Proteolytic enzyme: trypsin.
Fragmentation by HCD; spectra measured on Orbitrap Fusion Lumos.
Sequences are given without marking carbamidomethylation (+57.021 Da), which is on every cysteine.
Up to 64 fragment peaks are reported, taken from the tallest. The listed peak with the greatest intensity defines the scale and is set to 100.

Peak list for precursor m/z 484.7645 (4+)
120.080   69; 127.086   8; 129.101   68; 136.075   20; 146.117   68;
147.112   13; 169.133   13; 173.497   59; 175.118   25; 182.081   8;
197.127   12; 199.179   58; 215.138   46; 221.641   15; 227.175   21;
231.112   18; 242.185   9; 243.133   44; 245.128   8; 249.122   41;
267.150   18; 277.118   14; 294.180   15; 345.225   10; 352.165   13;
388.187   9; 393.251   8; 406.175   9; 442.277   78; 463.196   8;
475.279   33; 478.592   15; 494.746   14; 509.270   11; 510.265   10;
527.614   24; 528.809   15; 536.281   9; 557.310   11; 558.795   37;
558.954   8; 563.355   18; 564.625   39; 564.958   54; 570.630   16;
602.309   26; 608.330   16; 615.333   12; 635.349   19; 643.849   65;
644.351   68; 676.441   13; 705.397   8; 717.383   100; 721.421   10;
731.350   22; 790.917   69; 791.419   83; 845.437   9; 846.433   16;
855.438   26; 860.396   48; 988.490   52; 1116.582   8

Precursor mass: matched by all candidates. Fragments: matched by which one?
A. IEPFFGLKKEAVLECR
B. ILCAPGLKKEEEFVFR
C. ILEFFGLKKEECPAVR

Option C. Count the b and y ions that match: 3 for A, 5 for B and 21 for C.

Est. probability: 99%
Fragment matches: imm F (120.080), y1 (175.118), a2 (199.179), internal LE-CO (215.138), y4²⁺ (221.641), b2 (227.175), internal LK (242.185), internal LE (243.133), internal EF-CO (249.122), internal EF (277.118), y3 (345.225), internal FFG (352.165), y4 (442.277), y12³⁺ (478.592), y8²⁺ (494.746), y13³⁺ (527.614), y9²⁺ (558.795), y14³⁺ (570.630), y5 (602.309), y15³⁺ (608.330), y10²⁺ (615.333), y11²⁺ (643.849), y11²⁺ iso1 (644.351), y12²⁺ (717.383), y6 (731.350), y13²⁺ (790.917), y13²⁺ iso1 (791.419), y14-H2O²⁺ (846.433), y14²⁺ (855.438), y7 (860.396), y8 (988.490), y9 (1116.582)